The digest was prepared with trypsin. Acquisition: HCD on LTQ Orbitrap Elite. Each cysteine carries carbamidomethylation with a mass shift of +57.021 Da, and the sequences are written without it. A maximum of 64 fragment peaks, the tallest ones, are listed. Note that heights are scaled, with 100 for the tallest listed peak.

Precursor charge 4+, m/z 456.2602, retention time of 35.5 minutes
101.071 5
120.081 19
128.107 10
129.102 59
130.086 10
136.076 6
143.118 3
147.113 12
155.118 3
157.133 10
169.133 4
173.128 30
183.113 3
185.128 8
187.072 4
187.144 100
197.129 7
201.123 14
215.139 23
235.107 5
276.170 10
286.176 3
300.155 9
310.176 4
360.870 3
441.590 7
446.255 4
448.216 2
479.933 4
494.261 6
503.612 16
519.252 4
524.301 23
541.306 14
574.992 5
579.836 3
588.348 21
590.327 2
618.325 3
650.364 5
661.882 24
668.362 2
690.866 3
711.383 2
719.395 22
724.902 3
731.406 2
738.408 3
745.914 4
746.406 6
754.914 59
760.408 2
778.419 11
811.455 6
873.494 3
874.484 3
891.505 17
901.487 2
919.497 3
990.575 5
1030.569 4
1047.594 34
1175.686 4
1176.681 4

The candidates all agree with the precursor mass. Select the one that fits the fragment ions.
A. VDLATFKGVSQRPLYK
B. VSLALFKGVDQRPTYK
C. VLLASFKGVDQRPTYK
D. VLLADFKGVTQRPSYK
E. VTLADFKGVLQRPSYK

Answer: E

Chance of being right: 99%
Peak assignments:
187.144  internal TL-CO
754.914  y13++
129.102  y1-H2O
1047.594  y9
173.128  a2
661.882  y11++
215.139  internal TL
524.301  y9++
719.395  y12++
588.348  y10++
120.081  imm F
891.505  y7
503.612  y13+++
201.123  b2
541.306  y14+++
147.113  y1
778.419  y6
130.086  y1-NH3
276.170  internal FK
157.133  internal LA-CO
300.155  internal LAD
185.128  internal LA
441.590  y11+++
197.129  internal TL-H2O
494.261  y4
746.406  y13-NH3++
811.455  y14++
136.076  imm Y
650.364  y5
574.992  y15+++
990.575  y8
101.071  imm Q
187.072  internal AD
745.914  y13-H2O++
479.933  y12+++
446.255  y7++
1030.569  y9-NH3
1176.681  y10 iso1
310.176  y2
1175.686  y10
183.113  b2-H2O
873.494  y7-H2O
579.836  y10-NH3++
286.176  internal TLA
874.484  y7-NH3
760.408  y6-H2O
448.216  internal DFKG